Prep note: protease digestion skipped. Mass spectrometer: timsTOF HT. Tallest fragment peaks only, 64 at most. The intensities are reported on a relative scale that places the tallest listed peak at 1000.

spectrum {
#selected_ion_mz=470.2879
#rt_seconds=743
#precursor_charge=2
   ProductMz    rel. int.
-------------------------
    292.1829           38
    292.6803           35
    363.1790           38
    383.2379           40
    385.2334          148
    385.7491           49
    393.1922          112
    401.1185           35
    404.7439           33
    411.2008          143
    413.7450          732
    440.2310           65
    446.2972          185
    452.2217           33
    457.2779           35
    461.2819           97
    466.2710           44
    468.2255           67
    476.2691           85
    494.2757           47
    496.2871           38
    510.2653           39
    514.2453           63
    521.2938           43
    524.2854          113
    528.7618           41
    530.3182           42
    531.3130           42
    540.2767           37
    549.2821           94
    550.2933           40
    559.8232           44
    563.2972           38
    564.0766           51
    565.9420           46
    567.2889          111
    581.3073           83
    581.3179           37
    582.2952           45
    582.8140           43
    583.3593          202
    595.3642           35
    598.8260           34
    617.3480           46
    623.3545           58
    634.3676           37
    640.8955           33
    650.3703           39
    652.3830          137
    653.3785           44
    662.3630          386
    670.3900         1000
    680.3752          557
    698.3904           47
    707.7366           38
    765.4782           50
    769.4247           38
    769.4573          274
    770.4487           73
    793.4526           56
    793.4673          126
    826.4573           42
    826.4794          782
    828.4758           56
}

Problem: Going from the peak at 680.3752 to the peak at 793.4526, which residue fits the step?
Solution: The gap is 113.0774, which matches leucine or isoleucine (L/I), residue mass 113.0841.

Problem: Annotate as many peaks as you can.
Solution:
292.18 → y5^2
385.23 → y7^2
404.74 → y8-H2O^2
411.20 → internal-VSHS
413.75 → y8^2
446.30 → y4
461.28 → prec-H2O^2
476.27 → b5-H2O
494.28 → b5
563.30 → b6-H2O
581.31 → b6
583.36 → y5
652.38 → y6-H2O
662.36 → b7-H2O
670.39 → y6
680.38 → b7
769.46 → y7
793.45 → b8
826.48 → y8

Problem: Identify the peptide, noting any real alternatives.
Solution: LGVSHSVLK, probability 0.99